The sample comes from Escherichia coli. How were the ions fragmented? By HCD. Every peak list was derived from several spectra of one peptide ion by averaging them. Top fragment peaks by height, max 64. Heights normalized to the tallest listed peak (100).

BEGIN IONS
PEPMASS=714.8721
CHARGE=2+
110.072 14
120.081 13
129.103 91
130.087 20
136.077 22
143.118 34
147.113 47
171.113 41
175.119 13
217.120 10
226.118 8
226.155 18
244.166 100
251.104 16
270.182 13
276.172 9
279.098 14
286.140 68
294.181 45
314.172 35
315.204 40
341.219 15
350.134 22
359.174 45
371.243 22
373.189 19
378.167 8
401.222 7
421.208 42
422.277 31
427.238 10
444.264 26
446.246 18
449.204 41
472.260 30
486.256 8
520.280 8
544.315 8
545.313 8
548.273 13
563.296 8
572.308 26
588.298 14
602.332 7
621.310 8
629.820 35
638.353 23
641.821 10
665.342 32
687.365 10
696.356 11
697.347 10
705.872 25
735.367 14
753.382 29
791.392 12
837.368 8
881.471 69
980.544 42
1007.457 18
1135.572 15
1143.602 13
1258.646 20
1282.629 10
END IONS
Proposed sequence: VADYVKDTDKFK, very high
Mods: none | Cleavages seen: 10 of 11 | Order taken from the database: T8-D9
Explained peaks: [(120.081, "imm(F)"), (129.103, "y1-H2O"), (130.087, "y1-NH3"), (136.077, "imm(Y)"), (143.118, "a2"), (147.113, "y1"), (171.113, "b2"), (251.104, "internal DY-CO"), (276.172, "y2-H2O"), (279.098, "internal DY"), (286.140, "b3"), (294.181, "y2"), (350.134, "internal ADY"), (378.167, "internal DYV"), (421.208, "a4"), (422.277, "y3"), (449.204, "b4"), (520.280, "y4-NH3"), (548.273, "b5"), (563.296, "y9-H2O++"), (572.308, "y9++"), (629.820, "y10++"), (638.353, "y5"), (641.821, "b11++"), (665.342, "y11++"), (705.872, "prec-H2O++"), (735.367, "y6-H2O"), (753.382, "y6"), (791.392, "b7"), (881.471, "y7"), (980.544, "y8"), (1135.572, "b10"), (1143.602, "y9"), (1258.646, "y10"), (1282.629, "b11")]